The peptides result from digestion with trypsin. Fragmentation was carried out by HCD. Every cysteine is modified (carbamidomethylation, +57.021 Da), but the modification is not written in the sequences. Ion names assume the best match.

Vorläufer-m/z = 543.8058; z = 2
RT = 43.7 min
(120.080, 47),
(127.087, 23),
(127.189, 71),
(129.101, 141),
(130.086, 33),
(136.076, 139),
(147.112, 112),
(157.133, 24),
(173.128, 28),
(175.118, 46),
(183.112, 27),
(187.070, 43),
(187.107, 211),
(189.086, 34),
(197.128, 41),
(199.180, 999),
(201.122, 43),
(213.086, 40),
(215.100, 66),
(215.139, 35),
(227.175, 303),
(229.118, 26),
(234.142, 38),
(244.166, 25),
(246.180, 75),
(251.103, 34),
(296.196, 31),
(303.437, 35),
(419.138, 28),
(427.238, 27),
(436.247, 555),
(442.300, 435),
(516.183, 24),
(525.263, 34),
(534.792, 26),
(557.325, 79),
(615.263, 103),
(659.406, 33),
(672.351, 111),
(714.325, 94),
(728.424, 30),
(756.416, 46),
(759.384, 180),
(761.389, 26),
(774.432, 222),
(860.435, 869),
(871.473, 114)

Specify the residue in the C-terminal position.
Lysine [K].

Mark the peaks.
y(1)	147.112
y(2)	246.180
y(4)	442.300
y(5)	557.325
y(6)	672.351
y(7)	759.384
y(8)	860.435
b(2)	227.175
y(1)-H2O	129.101
y(1)-NH3	130.086
a(2)	199.180
prec-H2O^2+	534.792
internal TS	189.086
internal PV	197.128
internal DP	213.086
internal IT	215.139
internal PVV	296.196
internal TSDD	419.138

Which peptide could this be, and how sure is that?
{"LITSDDPVVK": 0.99}

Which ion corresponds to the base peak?
m/z 199.180 is due to a(2), that is, the first 2 residues (LI), charge 1+, minus CO.

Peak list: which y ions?
y1, y2, y4, y5, y6, y7 and y8.

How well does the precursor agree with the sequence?
m/z (calc) = 543.8057; error = +0.2 ppm.

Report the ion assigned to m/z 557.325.
The ion y(5) accounts for m/z 557.325: the last 5 residues (DPVVK), charge 1+.